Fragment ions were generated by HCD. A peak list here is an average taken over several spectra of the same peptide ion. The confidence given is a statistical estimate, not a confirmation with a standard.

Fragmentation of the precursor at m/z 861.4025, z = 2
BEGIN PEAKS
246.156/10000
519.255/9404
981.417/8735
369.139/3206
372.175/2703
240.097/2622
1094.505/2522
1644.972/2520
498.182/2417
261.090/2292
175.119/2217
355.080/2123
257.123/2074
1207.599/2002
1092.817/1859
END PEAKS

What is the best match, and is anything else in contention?
QQEELLAEFN(deam)ASDAR, 0.99

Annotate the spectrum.
175.119 (y(1)); 240.097 (b(2)-NH3); 246.156 (y(2)); 257.123 (b(2)); 369.139 (b(3)-NH3); 372.175 (internal-EEL); 498.182 (b(4)-NH3); 519.255 (y(5)); 981.417 (y(9)); 1094.505 (y(10)); 1207.599 (y(11))